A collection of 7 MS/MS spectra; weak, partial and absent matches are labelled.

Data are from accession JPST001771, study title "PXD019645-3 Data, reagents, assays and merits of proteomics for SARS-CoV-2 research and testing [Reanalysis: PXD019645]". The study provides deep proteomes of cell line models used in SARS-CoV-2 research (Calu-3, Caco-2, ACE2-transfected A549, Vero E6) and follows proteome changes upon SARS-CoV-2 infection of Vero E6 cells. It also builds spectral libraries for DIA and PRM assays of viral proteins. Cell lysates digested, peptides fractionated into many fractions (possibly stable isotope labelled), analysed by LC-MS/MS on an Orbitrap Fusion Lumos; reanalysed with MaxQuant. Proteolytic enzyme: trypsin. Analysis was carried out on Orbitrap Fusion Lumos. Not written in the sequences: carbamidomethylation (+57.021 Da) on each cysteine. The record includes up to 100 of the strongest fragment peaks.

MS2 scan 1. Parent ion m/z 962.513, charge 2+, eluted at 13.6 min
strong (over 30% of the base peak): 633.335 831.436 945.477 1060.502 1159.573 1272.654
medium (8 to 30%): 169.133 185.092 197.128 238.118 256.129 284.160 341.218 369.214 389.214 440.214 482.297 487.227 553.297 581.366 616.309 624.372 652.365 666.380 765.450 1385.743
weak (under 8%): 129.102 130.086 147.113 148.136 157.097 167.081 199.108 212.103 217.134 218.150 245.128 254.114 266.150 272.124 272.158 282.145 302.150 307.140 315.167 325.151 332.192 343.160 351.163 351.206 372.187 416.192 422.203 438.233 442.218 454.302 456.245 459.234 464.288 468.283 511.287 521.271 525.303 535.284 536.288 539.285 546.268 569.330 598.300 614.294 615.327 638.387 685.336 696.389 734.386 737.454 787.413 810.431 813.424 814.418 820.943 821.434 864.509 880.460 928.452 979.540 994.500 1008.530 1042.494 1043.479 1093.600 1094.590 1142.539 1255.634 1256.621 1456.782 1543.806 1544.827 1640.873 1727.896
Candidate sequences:
* VPSPSALLVDNPTPFGNAK, 99%
Identified fragments:
y1+	147.113
y2+	218.150
y3+	332.192
y4+	389.214
y5+	536.288
y6+	633.335
y7+	734.386
y8+	831.436
y9+	945.477
y10+	1060.502
y11+	1159.573
y12+	1272.654
y13+	1385.743
y14+	1456.782
y15+	1543.806
y16+	1640.873
y16++	820.943
y17+	1727.896
b2+	197.128
b3+	284.160
b6+	539.285
b7+	652.365
b8+	765.450
b9+	864.509
b10+	979.540
b11+	1093.600
y1-H2O+	129.102
y1-NH3+	130.086
y3-NH3+	315.167
y4-NH3+	372.187
y6-NH3+	616.309
y8-H2O+	813.424
y8-NH3+	814.418
y9-NH3+	928.452
y10-H2O+	1042.494
y10-NH3+	1043.479
y11-NH3+	1142.539
y12-NH3+	1255.634
b3-H2O+	266.150
b6-H2O+	521.271
a2+	169.133
a6+	511.287
a7+	624.372
a8+	737.454
internal PS-CO	157.097
internal PS-H2O	167.081
internal PS	185.092
internal PT	199.108
internal NP	212.103
internal PF-CO	217.134
internal PSA-H2O	238.118
internal PF	245.128
internal SPS-H2O	254.114
internal PSA	256.129
internal SPS	272.124
internal PSP	282.145
internal PFG	302.150
internal SPSA	343.160
internal PSAL	369.214
internal PFGN	416.192
internal PSPSA	440.214
internal PSALL	482.297
internal PFGNA	487.227
internal PSPSAL	553.297
internal PSALLV	581.366
internal PTPFGN	614.294

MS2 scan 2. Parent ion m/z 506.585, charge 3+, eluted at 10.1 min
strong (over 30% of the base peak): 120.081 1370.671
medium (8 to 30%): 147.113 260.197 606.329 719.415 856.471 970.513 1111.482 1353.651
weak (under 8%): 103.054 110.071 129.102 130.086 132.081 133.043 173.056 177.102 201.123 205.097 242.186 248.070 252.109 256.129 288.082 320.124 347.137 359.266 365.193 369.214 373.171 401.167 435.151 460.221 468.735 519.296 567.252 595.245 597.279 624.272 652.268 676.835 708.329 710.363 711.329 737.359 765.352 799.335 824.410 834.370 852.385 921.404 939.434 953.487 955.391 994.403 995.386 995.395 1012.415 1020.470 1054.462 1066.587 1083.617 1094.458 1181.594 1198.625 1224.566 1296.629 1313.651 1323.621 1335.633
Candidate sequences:
* FGDDLNHISCVIK, 99%
Identified fragments:
y1+	147.113
y2+	260.197
y3+	359.266
y4+	519.296
y5+	606.329
y6+	719.415
y7+	856.471
y8+	970.513
y10+	1198.625
y11+	1313.651
y12+	1370.671
b2+	205.097
b3+	320.124
b4+	435.151
b7+	799.335
y1-H2O+	129.102
y1-NH3+	130.086
y2-H2O+	242.186
y8-NH3+	953.487
y10-NH3+	1181.594
y11-NH3+	1296.629
y12-H2O++	676.835
a2+	177.102
internal GD	173.056
internal IS	201.123
internal SC	248.070
internal NH	252.109
internal GDD	288.082
internal SCV	347.137
internal LNH	365.193
internal GDDL	401.167
internal ISCV	460.221
H immonium	110.071
F immonium	120.081
C(cam) immonium	133.043

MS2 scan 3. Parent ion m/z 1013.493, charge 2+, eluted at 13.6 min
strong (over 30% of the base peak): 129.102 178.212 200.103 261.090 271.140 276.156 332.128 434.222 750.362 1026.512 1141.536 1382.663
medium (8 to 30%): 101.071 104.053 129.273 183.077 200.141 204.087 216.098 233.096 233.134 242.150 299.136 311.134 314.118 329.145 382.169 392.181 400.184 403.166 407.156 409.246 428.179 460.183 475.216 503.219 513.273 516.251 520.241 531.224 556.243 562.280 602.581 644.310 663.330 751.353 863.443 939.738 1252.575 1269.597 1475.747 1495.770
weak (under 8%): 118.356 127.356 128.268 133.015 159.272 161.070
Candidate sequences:
* MEAQALLQDYISTQSAKE, 99%
Identified fragments:
y2+	276.156
y4+	434.222
y5+	562.280
y6+	663.330
y7+	750.362
y8+	863.443
y9+	1026.512
y10+	1141.536
y11+	1269.597
y12+	1382.663
y13+	1495.770
b2+	261.090
b3+	332.128
b4+	460.183
b5+	531.224
b6+	644.310
y11-NH3+	1252.575
b3-H2O+	314.118
a2+	233.096
internal AQ	200.103
internal QS	216.098
internal LQ	242.150
internal AQA	271.140
internal EAQ-H2O	311.134
internal EAQ	329.145
internal DYI	392.181
internal EAQA	400.184
internal QDY	407.156
internal LQDY	520.241
Q immonium	101.071
M immonium	104.053

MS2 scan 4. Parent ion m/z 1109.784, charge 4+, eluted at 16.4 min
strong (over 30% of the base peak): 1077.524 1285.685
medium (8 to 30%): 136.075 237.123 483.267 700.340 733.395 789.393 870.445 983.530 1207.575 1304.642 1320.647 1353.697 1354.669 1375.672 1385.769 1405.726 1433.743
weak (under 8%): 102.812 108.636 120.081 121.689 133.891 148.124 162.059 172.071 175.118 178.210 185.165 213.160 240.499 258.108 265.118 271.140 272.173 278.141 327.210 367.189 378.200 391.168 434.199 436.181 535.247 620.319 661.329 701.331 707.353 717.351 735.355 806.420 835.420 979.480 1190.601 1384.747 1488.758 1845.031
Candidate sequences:
* TYGNVLVLDGVIQCTERDEFSYQEMIANLPLCSHPNPR, 90%
Identified fragments:
y1+	175.118
y2+	272.173
y4+	483.267
y5+	620.319
y6+	707.353
y7++	434.199
y9+	1077.524
y10+	1190.601
y11+	1304.642
y12+	1375.672
y13+	1488.758
b2+	265.118
b4+	436.181
b5+	535.247
a2+	237.123
internal GN	172.071
internal VL-CO	185.165
internal VL	213.160
internal QE	258.108
internal GNV	271.140
F immonium	120.081
Y immonium	136.075

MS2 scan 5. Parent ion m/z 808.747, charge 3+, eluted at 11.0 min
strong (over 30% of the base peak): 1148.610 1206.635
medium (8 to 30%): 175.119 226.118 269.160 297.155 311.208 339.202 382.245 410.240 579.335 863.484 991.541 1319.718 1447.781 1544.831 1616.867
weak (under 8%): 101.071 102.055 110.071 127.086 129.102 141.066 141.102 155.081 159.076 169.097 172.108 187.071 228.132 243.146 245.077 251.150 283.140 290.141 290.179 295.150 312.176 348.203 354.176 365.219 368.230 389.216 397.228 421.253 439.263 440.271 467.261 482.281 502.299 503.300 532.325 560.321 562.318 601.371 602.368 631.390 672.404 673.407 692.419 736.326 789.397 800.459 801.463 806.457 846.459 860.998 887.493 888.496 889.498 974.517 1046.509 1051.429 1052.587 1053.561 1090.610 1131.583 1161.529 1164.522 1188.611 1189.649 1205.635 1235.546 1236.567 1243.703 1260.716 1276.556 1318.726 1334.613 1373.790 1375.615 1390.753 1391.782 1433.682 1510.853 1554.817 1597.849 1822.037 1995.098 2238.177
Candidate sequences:
* ADEDGDTPLHIAVVQGNLPAVHR, 99%
Identified fragments:
y1+	175.119
y2+	312.176
y4+	482.281
y5+	579.335
y6+	692.419
y7+	806.457
y8+	863.484
y9+	991.541
y10+	1090.610
y12+	1260.716
y13+	1373.790
y14+	1510.853
y16++	860.998
y17+	1822.037
y21+	2238.177
b2+	187.071
b10+	1051.429
b11+	1164.522
b12+	1235.546
b13+	1334.613
b14+	1433.682
y2-NH3+	295.150
y8-NH3+	846.459
y9-NH3+	974.517
y12-NH3+	1243.703
a2+	159.076
internal PLH	348.203
internal HIAV	421.253
internal PLHIA	532.325
internal PLHIAV	631.390
Q immonium	101.071
E immonium	102.055
H immonium	110.071

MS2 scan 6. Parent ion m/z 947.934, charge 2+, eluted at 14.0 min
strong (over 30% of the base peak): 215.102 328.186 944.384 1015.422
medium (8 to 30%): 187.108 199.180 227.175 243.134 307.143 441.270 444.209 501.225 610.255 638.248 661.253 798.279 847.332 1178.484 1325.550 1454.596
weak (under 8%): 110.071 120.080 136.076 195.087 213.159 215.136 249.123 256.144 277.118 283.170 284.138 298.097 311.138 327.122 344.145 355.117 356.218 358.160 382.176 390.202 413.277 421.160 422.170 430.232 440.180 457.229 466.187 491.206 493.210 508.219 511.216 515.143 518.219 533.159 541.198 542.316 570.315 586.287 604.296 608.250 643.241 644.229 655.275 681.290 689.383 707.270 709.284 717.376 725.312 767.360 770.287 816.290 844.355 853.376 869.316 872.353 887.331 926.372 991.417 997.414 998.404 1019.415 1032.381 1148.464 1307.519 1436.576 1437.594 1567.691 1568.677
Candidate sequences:
* DVLIEFYAPWCGHCK, 99%
Identified fragments:
y2+	307.143
y4+	501.225
y5+	661.253
y6+	847.332
y7+	944.384
y8+	1015.422
y8++	508.219
y9+	1178.484
y10+	1325.550
y11+	1454.596
y12+	1567.691
b2+	215.102
b3+	328.186
b4+	441.270
b5+	570.315
b6+	717.376
y5-NH3+	644.229
y8-NH3+	998.404
y11-H2O+	1436.576
a2+	187.108
a4+	413.277
a5+	542.316
a6+	689.383
internal GH	195.087
internal LI-CO	199.180
internal VL	213.159
internal LI	227.175
internal IE	243.134
internal EF-CO	249.123
internal PW-CO	256.144
internal EF	277.118
internal PW	284.138
internal HC	298.097
internal FY	311.138
internal CGH	355.117
internal LIE	356.218
internal FYA	382.176
internal IEF	390.202
internal EFY-H2O	422.170
internal EFY	440.180
internal EFYA	511.216
internal WCGH	541.198
internal PWCGH	638.248
internal PWCGHC	798.279
H immonium	110.071
F immonium	120.080
Y immonium	136.076

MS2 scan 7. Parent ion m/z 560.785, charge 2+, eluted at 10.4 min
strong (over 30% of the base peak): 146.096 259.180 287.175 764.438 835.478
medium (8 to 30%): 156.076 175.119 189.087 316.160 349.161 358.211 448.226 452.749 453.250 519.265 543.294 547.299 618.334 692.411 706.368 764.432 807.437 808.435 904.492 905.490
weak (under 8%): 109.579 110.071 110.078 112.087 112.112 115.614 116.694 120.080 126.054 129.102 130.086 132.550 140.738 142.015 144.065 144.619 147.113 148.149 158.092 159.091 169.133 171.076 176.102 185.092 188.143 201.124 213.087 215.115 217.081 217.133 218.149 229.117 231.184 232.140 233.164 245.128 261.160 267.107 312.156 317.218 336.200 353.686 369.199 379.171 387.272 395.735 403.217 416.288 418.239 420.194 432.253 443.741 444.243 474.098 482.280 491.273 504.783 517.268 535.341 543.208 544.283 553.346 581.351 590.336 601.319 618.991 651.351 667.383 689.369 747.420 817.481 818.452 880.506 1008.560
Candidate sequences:
* DTPDGTFLVR, 55%
Identified fragments:
y1+	175.119
y3+	387.272
y6+	692.411
y7+	807.437
y8+	904.492
y8++	452.749
b2+	217.081
y1-NH3+	158.092
y8-H2O++	443.741
a2+	189.087
R-NH3 immonium	112.087
F immonium	120.080